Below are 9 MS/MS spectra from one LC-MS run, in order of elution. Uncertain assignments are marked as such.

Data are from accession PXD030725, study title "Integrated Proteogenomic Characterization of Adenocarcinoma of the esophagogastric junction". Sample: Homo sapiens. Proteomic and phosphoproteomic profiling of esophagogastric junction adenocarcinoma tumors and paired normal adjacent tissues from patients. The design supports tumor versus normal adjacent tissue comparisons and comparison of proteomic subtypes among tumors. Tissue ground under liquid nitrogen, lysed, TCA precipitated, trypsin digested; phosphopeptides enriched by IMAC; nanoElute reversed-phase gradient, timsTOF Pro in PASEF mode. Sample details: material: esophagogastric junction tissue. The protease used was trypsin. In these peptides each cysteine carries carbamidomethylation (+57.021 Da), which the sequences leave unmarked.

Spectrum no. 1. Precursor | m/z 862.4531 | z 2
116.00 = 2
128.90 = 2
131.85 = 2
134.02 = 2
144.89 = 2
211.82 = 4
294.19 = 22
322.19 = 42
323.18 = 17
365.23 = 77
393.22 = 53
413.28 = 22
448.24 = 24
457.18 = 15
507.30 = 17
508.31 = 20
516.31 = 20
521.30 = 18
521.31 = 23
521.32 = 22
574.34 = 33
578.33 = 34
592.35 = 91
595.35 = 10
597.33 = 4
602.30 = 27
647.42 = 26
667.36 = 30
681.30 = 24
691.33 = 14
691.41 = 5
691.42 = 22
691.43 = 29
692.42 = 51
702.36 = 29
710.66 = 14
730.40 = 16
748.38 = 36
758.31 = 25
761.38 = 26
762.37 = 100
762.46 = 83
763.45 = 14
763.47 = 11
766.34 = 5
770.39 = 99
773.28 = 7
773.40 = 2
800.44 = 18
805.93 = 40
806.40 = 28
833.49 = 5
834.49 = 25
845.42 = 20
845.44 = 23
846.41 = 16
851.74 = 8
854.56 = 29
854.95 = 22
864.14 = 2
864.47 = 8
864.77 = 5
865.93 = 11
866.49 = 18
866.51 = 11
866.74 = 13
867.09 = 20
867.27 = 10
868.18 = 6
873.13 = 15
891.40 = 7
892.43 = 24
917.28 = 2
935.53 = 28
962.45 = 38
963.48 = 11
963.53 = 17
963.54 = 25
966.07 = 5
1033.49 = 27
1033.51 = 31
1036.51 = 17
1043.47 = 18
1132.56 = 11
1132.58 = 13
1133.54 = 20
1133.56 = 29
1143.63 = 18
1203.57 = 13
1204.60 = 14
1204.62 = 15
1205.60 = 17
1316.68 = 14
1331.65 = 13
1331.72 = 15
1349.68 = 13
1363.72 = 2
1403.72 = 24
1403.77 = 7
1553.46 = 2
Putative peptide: IAHAKAVAAEAQDTATR (firm)
Peak annotations:
| m/z | ion |
|---|---|
| 294.19 | a3 |
| 322.19 | b3 |
| 365.23 | a4 |
| 393.22 | b4 |
| 521.32 | b5 |
| 574.34 | b6-H2O |
| 592.35 | b6 |
| 602.30 | y12^2 |
| 691.33 | y6 |
| 691.42 | b7 |
| 761.38 | y15-H2O^2 |
| 762.37 | y7 |
| 762.46 | b8 |
| 770.39 | y15^2 |
| 805.93 | y16^2 |
| 833.49 | b9 |
| 891.40 | y8 |
| 962.45 | y9 |
| 1033.49 | y10 |
| 1132.56 | y11 |
| 1143.63 | b12-H2O |

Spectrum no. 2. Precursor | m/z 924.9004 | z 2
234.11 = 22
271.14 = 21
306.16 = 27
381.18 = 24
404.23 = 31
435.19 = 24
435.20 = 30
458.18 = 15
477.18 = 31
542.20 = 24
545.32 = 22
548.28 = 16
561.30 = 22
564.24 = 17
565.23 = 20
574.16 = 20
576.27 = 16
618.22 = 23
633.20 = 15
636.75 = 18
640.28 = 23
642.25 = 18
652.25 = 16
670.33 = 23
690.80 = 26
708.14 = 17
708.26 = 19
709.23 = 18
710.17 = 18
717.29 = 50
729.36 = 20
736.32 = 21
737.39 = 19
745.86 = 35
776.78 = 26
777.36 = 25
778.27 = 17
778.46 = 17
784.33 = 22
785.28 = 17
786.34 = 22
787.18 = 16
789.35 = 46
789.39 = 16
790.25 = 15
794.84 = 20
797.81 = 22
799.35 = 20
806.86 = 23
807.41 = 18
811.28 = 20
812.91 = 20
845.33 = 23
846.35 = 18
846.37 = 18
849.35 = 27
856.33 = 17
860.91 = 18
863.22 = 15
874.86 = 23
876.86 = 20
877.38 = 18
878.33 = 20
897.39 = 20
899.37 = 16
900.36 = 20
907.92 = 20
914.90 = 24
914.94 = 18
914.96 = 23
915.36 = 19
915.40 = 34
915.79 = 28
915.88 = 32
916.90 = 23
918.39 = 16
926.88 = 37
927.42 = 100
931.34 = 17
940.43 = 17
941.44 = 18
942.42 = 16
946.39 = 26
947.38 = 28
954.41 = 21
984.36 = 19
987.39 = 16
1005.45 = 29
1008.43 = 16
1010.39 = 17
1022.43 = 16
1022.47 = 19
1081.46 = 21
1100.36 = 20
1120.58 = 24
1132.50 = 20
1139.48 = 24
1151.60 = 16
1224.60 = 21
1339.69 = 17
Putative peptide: VCAGDDVQTGGPGAEEMR (firm)
Peak annotations:
| m/z | ion |
|---|---|
| 306.16 | y2 |
| 435.20 | y3 |
| 564.24 | y4 |
| 618.22 | b6 |
| 717.29 | b7 |
| 786.34 | y16-H2O^2 |
| 789.35 | y7 |
| 845.33 | b8 |
| 846.37 | y8 |
| 915.88 | prec-H2O^2 |
| 918.39 | a9 |
| 946.39 | b9 |
| 1132.50 | y11 |
| 1139.48 | b12-H2O |

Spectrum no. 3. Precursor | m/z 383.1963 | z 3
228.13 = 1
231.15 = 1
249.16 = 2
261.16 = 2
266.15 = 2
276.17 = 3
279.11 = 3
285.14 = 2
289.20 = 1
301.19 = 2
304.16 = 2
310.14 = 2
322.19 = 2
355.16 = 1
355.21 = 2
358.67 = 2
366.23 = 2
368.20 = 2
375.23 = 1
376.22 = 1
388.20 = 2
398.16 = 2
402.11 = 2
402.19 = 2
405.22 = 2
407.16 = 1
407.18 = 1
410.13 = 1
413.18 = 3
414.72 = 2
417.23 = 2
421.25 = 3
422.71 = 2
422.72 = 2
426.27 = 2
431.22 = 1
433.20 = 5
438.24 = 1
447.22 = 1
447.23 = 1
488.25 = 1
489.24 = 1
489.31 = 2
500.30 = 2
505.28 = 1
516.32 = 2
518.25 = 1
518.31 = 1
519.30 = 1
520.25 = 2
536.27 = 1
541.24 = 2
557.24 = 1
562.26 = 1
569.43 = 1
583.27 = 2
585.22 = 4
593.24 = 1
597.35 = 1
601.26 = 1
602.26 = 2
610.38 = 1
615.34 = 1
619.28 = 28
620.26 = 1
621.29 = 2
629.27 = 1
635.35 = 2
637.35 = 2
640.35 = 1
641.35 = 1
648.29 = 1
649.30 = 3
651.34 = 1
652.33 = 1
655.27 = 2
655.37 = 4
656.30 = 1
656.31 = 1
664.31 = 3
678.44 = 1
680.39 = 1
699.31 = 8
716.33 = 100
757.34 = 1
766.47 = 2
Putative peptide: GVFKPWEER (good)
Peak annotations:
| m/z | ion |
|---|---|
| 276.17 | a3 |
| 304.16 | b3 |
| 310.14 | y4^2 |
| 358.67 | y5^2 |
| 413.18 | int PWE |
| 422.71 | y6^2 |
| 422.72 | b7^2 |
| 433.20 | y3 |
| 601.26 | y4-H2O |
| 602.26 | y4-NH3 |
| 619.28 | y4 |
| 699.31 | y5-NH3 |
| 716.33 | y5 |

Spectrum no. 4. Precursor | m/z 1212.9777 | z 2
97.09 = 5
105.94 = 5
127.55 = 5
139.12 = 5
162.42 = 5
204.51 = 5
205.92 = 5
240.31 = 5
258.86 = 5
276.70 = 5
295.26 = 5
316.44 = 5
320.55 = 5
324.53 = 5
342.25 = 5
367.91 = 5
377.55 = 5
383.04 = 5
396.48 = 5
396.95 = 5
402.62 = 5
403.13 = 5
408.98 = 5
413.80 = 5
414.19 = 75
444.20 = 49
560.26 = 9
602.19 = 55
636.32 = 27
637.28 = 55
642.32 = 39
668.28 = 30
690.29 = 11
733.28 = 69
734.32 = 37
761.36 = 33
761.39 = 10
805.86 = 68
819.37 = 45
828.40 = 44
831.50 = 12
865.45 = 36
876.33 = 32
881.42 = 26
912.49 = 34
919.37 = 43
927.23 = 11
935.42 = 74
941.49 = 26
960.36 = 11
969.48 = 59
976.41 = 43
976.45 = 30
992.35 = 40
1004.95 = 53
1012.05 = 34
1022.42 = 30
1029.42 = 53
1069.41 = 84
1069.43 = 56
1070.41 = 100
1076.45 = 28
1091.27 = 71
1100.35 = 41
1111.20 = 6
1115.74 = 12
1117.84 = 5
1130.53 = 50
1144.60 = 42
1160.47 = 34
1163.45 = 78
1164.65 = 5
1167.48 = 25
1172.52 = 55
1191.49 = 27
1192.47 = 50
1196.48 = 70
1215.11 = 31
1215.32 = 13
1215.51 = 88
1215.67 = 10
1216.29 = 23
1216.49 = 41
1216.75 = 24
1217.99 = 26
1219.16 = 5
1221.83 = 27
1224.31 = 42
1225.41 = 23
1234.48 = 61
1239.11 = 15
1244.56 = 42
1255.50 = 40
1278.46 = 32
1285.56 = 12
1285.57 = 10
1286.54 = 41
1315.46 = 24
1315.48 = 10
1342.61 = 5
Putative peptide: GTELDCGIETDSGVDDDMACHK (good)
Peak annotations:
| m/z | ion |
|---|---|
| 444.20 | y3 |
| 733.28 | b7 |
| 876.33 | y7 |
| 1069.43 | y19^2 |
| 1076.45 | b10 |
| 1191.49 | b11 |
| 1234.48 | y11 |

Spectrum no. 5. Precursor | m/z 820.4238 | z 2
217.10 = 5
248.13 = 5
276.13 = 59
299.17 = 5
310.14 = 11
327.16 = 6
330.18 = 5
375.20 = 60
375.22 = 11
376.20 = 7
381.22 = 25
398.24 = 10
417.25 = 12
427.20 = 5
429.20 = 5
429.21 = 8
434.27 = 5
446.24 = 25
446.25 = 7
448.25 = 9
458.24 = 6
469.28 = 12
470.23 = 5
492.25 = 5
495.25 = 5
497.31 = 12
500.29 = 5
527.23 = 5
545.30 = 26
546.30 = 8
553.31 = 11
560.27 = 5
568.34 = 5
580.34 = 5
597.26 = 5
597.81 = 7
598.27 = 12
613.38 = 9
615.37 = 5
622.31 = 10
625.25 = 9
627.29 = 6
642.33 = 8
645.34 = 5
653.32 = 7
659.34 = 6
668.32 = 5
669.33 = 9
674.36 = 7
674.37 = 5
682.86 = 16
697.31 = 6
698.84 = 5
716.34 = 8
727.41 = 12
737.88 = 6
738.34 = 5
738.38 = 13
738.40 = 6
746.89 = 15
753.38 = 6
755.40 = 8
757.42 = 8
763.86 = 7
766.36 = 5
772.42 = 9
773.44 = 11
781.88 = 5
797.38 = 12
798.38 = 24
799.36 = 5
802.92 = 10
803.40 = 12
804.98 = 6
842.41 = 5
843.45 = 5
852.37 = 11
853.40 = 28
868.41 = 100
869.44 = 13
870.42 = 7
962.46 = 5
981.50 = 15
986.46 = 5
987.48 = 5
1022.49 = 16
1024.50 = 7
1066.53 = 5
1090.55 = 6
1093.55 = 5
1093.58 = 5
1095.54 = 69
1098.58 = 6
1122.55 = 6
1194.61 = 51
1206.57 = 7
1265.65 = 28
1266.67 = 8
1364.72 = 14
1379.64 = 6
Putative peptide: FQVAVNLAEDTAHPK (firm)
Peak annotations:
| m/z | ion |
|---|---|
| 276.13 | b2 |
| 299.17 | int QVA |
| 375.20 | b3 |
| 381.22 | y3 |
| 398.24 | int QVAV |
| 429.21 | b4-NH3 |
| 446.24 | b4 |
| 545.30 | b5 |
| 553.31 | y5 |
| 597.81 | y11^2 |
| 642.33 | b6-NH3 |
| 659.34 | b6 |
| 674.36 | y13-NH3^2 |
| 682.86 | y13^2 |
| 698.84 | b13^2 |
| 737.88 | y14-H2O^2 |
| 738.38 | b14-H2O^2 |
| 746.89 | y14^2 |
| 755.40 | b7-NH3 |
| 772.42 | b7 |
| 797.38 | y7 |
| 868.41 | y8 |
| 981.50 | y9 |
| 1095.54 | y10 |
| 1194.61 | y11 |
| 1265.65 | y12 |
| 1364.72 | y13 |
| 1379.64 | b13-NH3 |

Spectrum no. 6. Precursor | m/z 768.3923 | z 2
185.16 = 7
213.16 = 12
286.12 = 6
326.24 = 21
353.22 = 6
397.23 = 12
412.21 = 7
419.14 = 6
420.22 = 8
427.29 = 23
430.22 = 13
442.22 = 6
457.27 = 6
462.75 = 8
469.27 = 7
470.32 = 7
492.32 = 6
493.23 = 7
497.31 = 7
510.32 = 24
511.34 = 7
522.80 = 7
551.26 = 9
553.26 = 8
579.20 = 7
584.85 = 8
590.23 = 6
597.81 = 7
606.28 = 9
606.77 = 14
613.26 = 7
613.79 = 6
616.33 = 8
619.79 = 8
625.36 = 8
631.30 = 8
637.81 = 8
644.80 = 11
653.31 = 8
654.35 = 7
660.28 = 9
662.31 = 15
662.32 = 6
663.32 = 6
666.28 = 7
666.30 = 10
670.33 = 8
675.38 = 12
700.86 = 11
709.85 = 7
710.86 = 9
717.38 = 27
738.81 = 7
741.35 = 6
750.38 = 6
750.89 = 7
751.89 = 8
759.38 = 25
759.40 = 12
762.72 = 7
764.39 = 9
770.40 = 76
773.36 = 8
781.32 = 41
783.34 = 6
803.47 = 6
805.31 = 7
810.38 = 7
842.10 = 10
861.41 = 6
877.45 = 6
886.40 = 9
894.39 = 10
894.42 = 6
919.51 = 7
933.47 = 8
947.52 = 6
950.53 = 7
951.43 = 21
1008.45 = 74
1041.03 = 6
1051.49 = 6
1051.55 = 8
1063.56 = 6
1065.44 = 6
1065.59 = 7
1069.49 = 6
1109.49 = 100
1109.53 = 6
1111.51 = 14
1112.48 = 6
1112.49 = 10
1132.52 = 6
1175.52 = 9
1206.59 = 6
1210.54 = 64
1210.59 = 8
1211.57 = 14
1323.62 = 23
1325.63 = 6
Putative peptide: VLIM[Oxidation]GEALDLGTCK (tentative)
Peak annotations:
| m/z | ion |
|---|---|
| 213.16 | b2 |
| 326.24 | b3 |
| 430.22 | y8-H2O^2 |
| 653.31 | y12-H2O^2 |
| 709.85 | y13-H2O^2 |
| 759.38 | prec-H2O^2 |
| 877.45 | y8 |
| 1210.54 | y11 |
| 1323.62 | y12 |

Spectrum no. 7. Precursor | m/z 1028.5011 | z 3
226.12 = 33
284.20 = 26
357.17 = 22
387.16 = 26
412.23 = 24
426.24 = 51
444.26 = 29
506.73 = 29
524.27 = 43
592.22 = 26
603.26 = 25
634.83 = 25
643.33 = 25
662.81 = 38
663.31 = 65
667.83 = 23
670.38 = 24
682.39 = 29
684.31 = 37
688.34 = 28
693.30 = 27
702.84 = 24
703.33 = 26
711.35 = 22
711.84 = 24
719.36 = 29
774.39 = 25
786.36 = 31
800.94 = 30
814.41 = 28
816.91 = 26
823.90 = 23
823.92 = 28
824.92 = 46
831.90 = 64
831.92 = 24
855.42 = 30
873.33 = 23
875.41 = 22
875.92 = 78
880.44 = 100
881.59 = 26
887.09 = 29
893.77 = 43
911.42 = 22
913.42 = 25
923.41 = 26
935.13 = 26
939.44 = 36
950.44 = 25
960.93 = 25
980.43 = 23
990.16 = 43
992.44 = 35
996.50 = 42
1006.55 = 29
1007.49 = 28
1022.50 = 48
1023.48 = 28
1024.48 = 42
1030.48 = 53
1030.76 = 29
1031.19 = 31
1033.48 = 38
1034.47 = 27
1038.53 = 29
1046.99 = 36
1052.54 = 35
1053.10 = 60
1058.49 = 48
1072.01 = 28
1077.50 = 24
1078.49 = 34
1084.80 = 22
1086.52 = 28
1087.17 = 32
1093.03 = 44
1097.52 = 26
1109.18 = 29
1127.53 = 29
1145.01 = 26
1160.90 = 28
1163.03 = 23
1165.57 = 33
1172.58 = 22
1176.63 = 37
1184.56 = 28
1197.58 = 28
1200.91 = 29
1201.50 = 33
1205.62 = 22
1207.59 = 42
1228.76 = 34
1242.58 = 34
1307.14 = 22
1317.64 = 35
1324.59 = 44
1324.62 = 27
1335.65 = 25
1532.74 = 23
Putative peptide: FHGTCTYILLQSPQLPEDGALM[Oxidation]AVYDK (good)
Peak annotations:
| m/z | ion |
|---|---|
| 524.27 | y4 |
| 662.81 | y12^2 |
| 667.83 | b11^2 |
| 702.84 | b12-NH3^2 |
| 711.35 | b12^2 |
| 719.36 | y13^2 |
| 823.90 | b14^2 |
| 831.90 | y15^2 |
| 855.42 | y7 |
| 875.41 | y16^2 |
| 880.44 | b15^2 |
| 939.44 | y17^2 |
| 980.43 | b8 |
| 1022.50 | prec-H2O^3 |
| 1052.54 | y19^2 |
| 1317.64 | b11-NH3 |
| 1324.62 | y12 |

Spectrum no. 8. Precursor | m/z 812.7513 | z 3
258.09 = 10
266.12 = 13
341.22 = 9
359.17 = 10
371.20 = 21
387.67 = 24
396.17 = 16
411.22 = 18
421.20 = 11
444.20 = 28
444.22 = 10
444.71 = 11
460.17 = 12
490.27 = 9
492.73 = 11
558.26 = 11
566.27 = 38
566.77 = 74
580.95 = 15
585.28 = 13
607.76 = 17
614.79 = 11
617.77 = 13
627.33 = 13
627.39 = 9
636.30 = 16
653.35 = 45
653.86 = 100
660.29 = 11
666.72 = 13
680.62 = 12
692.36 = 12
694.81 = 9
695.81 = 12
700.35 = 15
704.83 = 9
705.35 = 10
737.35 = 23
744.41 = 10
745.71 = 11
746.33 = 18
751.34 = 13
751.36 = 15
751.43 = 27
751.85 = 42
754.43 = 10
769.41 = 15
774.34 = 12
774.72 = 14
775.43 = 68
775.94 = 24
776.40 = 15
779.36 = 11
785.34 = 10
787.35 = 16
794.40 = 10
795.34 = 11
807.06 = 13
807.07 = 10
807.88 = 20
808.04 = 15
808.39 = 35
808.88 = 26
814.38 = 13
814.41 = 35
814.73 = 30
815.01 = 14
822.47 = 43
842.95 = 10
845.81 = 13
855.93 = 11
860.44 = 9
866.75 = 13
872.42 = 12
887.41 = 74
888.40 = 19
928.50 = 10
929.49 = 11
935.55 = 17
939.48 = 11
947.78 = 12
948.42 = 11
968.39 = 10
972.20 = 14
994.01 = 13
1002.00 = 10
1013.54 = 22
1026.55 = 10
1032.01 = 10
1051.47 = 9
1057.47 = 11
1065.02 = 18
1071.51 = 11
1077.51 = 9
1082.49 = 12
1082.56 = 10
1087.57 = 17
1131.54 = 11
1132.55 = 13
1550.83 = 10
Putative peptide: HQEQHNIPFPCLLAGGLLTYK (firm)
Peak annotations:
| m/z | ion |
|---|---|
| 266.12 | b2 |
| 341.22 | int GGLL |
| 387.67 | b6^2 |
| 411.22 | y3 |
| 444.22 | b7^2 |
| 492.73 | b8^2 |
| 566.27 | b9^2 |
| 614.79 | b10^2 |
| 653.35 | y12^2 |
| 660.29 | b5 |
| 694.81 | b11^2 |
| 746.33 | a6 |
| 751.36 | b12^2 |
| 751.43 | y7 |
| 774.34 | b6 |
| 775.43 | y14^2 |
| 807.07 | prec-NH3^3 |
| 822.47 | y8 |
| 887.41 | b7 |
| 935.55 | y9 |
| 1013.54 | b18^2 |
| 1131.54 | b9 |
| 1132.55 | b9 iso1 |

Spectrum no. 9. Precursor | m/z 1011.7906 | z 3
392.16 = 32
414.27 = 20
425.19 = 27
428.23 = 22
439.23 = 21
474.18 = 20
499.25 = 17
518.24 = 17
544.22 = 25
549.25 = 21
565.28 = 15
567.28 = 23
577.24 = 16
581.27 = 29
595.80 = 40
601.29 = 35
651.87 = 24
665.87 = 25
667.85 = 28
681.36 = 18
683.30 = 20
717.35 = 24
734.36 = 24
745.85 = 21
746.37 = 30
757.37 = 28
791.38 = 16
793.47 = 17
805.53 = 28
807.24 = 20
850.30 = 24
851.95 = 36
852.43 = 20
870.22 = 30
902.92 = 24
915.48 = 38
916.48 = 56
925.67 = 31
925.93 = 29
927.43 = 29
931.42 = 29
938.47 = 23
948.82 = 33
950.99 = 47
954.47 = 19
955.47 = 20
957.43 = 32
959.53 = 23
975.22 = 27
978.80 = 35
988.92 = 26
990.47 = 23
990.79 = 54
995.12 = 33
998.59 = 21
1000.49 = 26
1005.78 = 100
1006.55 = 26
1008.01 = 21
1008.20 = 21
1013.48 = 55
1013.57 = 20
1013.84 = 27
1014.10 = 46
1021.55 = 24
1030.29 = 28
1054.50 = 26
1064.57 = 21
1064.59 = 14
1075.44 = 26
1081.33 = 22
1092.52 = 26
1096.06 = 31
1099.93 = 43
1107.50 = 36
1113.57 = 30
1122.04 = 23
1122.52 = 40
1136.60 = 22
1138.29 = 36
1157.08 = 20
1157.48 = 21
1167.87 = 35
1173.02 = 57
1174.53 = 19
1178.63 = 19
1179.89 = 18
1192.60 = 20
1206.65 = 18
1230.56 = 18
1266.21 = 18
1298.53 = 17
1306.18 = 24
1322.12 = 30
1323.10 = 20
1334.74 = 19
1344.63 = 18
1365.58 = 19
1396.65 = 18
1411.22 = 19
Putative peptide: M[Oxidation]PFGQLMSEFGGSGTGGWVHGVSFSASGSR (speculative) / MPFGQLM[Oxidation]SEFGGSGTGGWVHGVSFSASGSR (speculative)
Peak annotations for the first candidate:
| m/z | ion |
|---|---|
| 392.16 | b3 |
| 549.25 | a5 |
| 577.24 | b5 |
| 595.80 | y12^2 |
| 717.35 | y14^2 |
| 745.85 | y15^2 |
| 757.37 | b7-CH4SO |
| 954.47 | y10 |
| 955.47 | y10 iso1 |
| 990.47 | y21-NH3^2 |
| 1005.78 | prec-H2O^3 |
| 1054.50 | y22-H2O^2 |
| 1298.53 | b12 |